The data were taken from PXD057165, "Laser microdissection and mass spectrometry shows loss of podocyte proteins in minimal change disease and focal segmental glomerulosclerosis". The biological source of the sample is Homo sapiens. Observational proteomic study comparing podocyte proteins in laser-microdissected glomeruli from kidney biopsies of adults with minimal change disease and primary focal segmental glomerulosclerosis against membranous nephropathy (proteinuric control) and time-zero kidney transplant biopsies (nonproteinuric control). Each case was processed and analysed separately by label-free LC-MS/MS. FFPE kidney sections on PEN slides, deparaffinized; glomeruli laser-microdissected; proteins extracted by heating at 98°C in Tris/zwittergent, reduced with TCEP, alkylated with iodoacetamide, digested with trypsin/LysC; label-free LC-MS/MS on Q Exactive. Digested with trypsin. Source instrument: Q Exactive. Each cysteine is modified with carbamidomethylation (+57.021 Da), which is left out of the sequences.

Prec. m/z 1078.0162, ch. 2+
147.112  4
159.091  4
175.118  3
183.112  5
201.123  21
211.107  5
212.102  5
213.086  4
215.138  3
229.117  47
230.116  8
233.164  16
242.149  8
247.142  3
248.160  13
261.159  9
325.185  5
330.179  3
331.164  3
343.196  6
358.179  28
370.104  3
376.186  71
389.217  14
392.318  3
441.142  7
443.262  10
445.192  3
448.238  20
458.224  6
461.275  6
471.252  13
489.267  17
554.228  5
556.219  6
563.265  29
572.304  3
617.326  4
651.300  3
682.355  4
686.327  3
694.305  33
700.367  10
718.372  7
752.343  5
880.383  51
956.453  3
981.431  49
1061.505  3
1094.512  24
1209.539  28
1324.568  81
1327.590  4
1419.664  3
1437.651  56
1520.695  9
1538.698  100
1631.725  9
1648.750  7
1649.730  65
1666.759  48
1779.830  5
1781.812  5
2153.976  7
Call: EVFIQTLDDLTWMDAETK
Confidence in the match: very strong, 99%
Other candidates: n/a
Modified residues: none
Theoretical neutral mass: 2154.0191 Da
Mass error: -0.6 ppm
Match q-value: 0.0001
Protein match: Neprilysin (MME, P08473)
Location: 449-466
Organism: Homo sapiens
Order not shown by the fragments: E1-V2, A15-E16
Annotated peaks:
147.112  y1
248.160  y2
448.238  y4
563.265  y5
694.305  y6
880.383  y7
981.431  y8
1094.512  y9
1209.539  y10
1324.568  y11
1437.651  y12
1538.698  y13
1666.759  y14
1779.830  y15
229.117  b2
376.186  b3
489.267  b4
617.326  b5
718.372  b6
1061.505  b9
1520.695  y13-H2O
1648.750  y14-H2O
1649.730  y14-NH3
211.107  b2-H2O
358.179  b3-H2O
700.367  b6-H2O
201.123  a2
461.275  a4
215.138  int(TL)
233.164  int(FI-CO)
242.149  int(IQ)
247.142  int(VF)
261.159  int(FI)
325.185  int(IQT-H2O)
343.196  int(IQT)
389.217  int(FIQ)
445.192  int(TLDD)
458.224  int(QTLD)
159.091  Imm-W